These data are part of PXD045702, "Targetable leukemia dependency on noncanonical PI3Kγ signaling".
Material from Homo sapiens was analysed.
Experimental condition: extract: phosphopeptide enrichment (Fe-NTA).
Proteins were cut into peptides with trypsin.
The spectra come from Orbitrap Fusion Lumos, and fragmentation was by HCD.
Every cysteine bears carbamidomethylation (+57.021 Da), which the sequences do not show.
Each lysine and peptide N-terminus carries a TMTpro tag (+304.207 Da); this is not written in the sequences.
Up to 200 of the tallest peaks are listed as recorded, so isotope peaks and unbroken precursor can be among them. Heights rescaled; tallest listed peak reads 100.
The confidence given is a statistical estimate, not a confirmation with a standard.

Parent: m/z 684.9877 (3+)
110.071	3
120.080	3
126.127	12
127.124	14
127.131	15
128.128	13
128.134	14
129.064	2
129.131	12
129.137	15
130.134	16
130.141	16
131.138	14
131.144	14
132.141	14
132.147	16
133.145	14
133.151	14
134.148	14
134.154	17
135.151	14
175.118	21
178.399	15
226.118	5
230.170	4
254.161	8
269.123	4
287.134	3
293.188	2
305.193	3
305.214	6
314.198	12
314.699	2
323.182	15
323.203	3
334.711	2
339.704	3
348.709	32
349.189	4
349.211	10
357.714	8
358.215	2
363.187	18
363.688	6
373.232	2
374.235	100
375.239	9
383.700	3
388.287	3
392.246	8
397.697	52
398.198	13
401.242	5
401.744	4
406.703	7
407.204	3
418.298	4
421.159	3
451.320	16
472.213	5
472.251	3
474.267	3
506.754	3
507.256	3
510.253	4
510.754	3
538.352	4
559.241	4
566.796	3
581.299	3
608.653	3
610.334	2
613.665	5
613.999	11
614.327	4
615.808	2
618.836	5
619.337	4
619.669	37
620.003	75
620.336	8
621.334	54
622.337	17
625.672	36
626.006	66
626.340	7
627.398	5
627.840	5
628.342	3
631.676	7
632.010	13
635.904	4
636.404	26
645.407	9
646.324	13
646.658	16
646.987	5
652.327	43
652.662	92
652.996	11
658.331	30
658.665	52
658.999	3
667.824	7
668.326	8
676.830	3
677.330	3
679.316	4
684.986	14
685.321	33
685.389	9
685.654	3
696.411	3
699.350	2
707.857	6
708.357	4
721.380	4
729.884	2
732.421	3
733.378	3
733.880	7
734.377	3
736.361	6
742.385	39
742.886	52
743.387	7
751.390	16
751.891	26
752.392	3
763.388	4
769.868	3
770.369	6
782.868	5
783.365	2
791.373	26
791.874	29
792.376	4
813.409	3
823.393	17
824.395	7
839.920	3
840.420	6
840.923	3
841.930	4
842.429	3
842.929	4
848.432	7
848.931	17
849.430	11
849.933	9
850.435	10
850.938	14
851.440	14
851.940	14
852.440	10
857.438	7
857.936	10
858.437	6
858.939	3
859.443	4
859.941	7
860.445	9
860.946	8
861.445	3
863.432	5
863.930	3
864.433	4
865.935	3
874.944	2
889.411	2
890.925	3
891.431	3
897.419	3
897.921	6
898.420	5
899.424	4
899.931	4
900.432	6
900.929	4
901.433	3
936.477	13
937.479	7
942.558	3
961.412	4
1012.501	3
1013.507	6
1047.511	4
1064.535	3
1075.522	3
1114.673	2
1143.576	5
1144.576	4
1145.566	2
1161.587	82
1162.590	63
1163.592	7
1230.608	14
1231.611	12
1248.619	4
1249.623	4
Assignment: S(ph)PRS(ph)PQLSDFGLER
Reliability: almost certain
Molecular formula: C76[13C]7H136N22[15N]2O32P2; Mass error: +0.5 ppm; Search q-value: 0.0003; Protein: Spindle and kinetochore-associated protein 3 (SKA3, Q8IX90); Residues: 152-165; Species: Homo sapiens; Measured neutral mass: 2051.941 Da; Order taken from the database: P2-R3, G11-E13
What each peak is: 175.118: y1, 474.267: y4, 621.334: y5, 736.361: y6, 823.393: y7, 936.477: y8, 1064.535: y9, 1161.587: y10, 581.299: y10^2+, 791.373: y13^2+, 472.213: b1, 363.187: b3^2+, 559.241: b6^2+, 287.134: y2-NH3, 1047.511: y9-NH3, 1143.576: y10-H2O, 1230.608: y11-H3PO4, 615.808: y11-H3PO4^2+, 742.385: y13-H3PO4^2+, 314.198: b3-H3PO4^2+, 397.697: b4-H3PO4^2+, 510.253: b6-H3PO4^2+, 566.796: b7-H3PO4^2+, 667.824: b9-H3PO4^2+, 769.868: b11-H3PO4^2+, 890.925: b13-H3PO4^2+, 652.327: p-H3PO4^3+, 679.316: p-NH3^3+, 684.986: p^3+, 421.159: int. PRS(ph), 120.080: Imm-F, 305.214: cleaved tag, 126.127: tag reporter, 127.124: tag reporter, 127.131: tag reporter, 128.128: tag reporter, 128.134: tag reporter, 129.131: tag reporter, 129.137: tag reporter, 130.134: tag reporter, 130.141: tag reporter, 131.138: tag reporter, 131.144: tag reporter, 132.141: tag reporter, 132.147: tag reporter, 133.145: tag reporter, 133.151: tag reporter, 134.148: tag reporter, 134.154: tag reporter, 135.151: tag reporter, 314.699: b3-H3PO4^2+ isotope, 363.688: b3^2+ isotope, 398.198: b4-H3PO4^2+ isotope, 510.754: b6-H3PO4^2+ isotope, 622.337: y5 isotope, 652.662: p-H3PO4^3+ isotope, 652.996: p-H3PO4^3+ 2nd isotope, 668.326: b9-H3PO4^2+ isotope, 685.321: p^3+ isotope, 685.654: p^3+ 2nd isotope, 742.886: y13-H3PO4^2+ isotope, 743.387: y13-H3PO4^2+ 2nd isotope, 770.369: b11-H3PO4^2+ isotope, 791.874: y13^2+ isotope, 792.376: y13^2+ 2nd isotope, 824.395: y7 isotope, 891.431: b13-H3PO4^2+ isotope, 937.479: y8 isotope, 1144.576: y10-H2O isotope, 1162.590: y10 isotope, 1163.592: y10 2nd isotope, 1231.611: y11-H3PO4 isotope